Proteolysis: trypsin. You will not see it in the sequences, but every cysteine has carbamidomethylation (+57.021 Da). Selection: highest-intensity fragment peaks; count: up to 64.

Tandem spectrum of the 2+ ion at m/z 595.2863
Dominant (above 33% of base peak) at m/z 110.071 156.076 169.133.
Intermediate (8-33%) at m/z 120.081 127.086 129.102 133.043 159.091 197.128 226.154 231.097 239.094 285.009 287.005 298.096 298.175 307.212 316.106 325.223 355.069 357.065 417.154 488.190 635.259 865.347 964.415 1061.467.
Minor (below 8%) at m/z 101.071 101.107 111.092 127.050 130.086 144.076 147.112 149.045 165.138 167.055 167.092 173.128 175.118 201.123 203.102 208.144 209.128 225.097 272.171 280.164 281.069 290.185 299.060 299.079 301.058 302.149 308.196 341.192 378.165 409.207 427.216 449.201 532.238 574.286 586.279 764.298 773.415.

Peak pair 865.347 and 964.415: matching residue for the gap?
Peak-to-peak difference 99.068; matches valine (V), residue mass 99.068.

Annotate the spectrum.
156.076: y1 +H
316.106: y2 +C
417.154: y3 +T
488.190: y4 +A
635.259: y5 +F
764.298: y6 +E
865.347: y7 +T
964.415: y8 +V
1061.467: y9 +P
226.154: b2 +KP
325.223: b3 +V
773.415: b7
298.096: y2-H2O
208.144: b2-H2O
209.128: b2-NH3
307.212: b3-H2O
308.196: b3-NH3
101.107: a1
586.279: parent-H2O^2
169.133: internal PV-CO
173.128: internal VT-CO
197.128: internal PV
201.123: internal VT
203.102: internal TE-CO
231.097: internal TE
280.164: internal PVT-H2O
298.175: internal PVT
378.165: internal TEF
427.216: internal PVTE
449.201: internal TEFA
574.286: internal PVTEF
110.071: H immonium
120.081: F immonium
133.043: C(cam) immonium

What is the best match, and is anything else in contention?
KPVTEFATCH (0.99)